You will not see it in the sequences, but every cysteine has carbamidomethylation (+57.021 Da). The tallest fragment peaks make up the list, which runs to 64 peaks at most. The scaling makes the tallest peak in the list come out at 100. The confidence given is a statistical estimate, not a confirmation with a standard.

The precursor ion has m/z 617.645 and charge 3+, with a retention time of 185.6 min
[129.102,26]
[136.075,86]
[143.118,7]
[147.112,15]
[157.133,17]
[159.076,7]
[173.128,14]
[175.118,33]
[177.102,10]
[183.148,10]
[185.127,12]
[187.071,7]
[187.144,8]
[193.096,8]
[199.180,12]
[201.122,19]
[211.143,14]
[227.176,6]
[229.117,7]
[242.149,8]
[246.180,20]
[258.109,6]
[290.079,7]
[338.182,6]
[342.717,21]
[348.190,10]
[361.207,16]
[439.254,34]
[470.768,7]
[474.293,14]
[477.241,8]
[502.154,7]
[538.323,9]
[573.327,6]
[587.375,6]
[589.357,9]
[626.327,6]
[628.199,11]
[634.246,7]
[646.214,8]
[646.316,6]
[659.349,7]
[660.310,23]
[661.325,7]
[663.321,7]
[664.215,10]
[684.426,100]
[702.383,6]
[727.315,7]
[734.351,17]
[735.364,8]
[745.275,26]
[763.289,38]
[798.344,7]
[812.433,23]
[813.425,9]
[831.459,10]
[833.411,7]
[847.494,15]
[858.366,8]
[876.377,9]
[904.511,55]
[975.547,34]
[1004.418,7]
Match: ETCESGVIAGYPLIDVK (0.50); or ETCESGVLAGYPLIDVK (0.50)
These differ only by I and L, which have the same mass.
Neutral mass: 1849.913 Da
Labelled peaks (first sequence): 129.102 -> y1-H2O | 136.075 -> Y immonium | 147.112 -> y1 | 157.133 -> internal-IA-CO | 183.148 -> internal-PL-CO | 185.127 -> internal-IA | 199.180 -> internal-LI-CO | 201.122 -> internal-ID-CO | 211.143 -> internal-PL | 227.176 -> internal-LI | 229.117 -> internal-ID | 242.149 -> internal-IAG | 246.180 -> y2 | 290.079 -> internal-CE | 342.717 -> y6++ | 361.207 -> y3 | 439.254 -> internal-PLID | 474.293 -> y4 | 502.154 -> b4-H2O | 538.323 -> internal-PLIDV | 587.375 -> y5 | 646.214 -> b6-H2O | 664.215 -> b6 | 684.426 -> y6 | 745.275 -> b7-H2O | 763.289 -> b7 | 847.494 -> y7 | 858.366 -> b8-H2O | 876.377 -> b8 | 904.511 -> y8 | 975.547 -> y9

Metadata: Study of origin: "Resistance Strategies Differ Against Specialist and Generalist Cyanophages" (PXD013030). Conditions of this sample: organism: Synechococcus; treatment: cyanophage infection. The proteins had been digested by trypsin. Acquisition details: instrument Q Exactive, fragmentation HCD.